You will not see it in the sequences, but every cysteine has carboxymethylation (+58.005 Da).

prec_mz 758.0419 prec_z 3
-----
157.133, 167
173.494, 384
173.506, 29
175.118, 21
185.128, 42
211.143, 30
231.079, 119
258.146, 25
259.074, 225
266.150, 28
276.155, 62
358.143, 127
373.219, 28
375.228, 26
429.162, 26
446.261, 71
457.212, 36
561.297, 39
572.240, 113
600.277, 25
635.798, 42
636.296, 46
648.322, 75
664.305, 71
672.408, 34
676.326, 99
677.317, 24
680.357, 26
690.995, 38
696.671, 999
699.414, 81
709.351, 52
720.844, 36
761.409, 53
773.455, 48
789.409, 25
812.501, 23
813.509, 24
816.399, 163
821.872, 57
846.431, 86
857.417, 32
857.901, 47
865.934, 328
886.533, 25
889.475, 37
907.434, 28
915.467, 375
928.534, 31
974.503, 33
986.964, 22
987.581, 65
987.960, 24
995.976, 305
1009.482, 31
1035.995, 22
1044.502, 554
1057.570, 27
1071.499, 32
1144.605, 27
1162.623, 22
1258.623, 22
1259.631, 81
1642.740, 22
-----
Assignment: ALPCVVDVRDEQQISDAVEK
Chance of being right: 99%
Modifications: only the fixed ones
Molecular formula: C95H158N26O36S
Share of listed intensity explained: 69%
Bonds covered: 12 of 19
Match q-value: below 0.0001
Order not shown by the fragments: A1-L2, D7-V8, R9-Q12, S15-D16, E19-K20
Assignments: 276.155 [y2+] | 375.228 [y3+] | 446.261 [y4+] | 648.322 [y6+] | 761.409 [y7+] | 889.475 [y8+] | 709.351 [y12++] | 816.399 [y14++] | 865.934 [y15++] | 915.467 [y16++] | 995.976 [y17++] | 1044.502 [y18++] | 696.671 [y18+++] | 185.128 [b2+] | 258.146 [y2-H2O+] | 857.417 [y15-NH3++] | 986.964 [y17-H2O++] | 1035.995 [y18-NH3++] | 157.133 [a2+] | 211.143 [int(LP)] | 231.079 [int(PC-CO)] | 259.074 [int(PC)] | 358.143 [int(PCV)] | 457.212 [int(PCVV)] | 572.240 [int(PCVVD)]

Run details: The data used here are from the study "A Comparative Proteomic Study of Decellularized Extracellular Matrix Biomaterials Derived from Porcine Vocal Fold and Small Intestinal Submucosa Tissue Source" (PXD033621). The sample material stems from Sus scrofa. Sample details: material: vocal fold; treatment: native (not decellularized). The proteins had been digested by trypsin. Instrument = Orbitrap Fusion.